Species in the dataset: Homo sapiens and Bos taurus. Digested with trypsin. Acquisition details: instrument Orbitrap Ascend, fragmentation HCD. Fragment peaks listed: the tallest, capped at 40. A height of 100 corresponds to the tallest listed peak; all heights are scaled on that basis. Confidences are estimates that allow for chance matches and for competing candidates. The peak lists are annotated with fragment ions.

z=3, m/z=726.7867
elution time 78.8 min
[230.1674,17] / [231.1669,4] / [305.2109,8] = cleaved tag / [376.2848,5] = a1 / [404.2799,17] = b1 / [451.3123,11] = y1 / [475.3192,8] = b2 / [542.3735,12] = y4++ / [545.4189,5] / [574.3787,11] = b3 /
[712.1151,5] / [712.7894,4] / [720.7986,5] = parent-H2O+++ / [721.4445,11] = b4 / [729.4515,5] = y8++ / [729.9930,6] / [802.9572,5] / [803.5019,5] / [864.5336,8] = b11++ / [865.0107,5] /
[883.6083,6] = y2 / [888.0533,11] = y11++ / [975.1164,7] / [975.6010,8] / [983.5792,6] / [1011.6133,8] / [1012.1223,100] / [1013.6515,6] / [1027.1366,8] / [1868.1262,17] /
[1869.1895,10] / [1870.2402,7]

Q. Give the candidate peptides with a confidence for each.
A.
1. [TMTpro]-VAVFFGGLSIK[TMTpro]K[TMTpro] (confidence 0.90)

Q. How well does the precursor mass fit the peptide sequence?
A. The error is -17.2 ppm relative to the theoretical m/z of 726.7992.

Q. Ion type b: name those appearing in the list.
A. b1, b2, b3, b4 and b11.

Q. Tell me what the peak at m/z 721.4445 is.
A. m/z: 721.4445 | Ion: b4 | Description: the first 4 residues (VAVF), charge 1+

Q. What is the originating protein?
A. Spliceosome RNA helicase DDX39B (DDX39B, Q13838, Homo sapiens), residues 145 to 156; number of other genes with the same peptide: 1.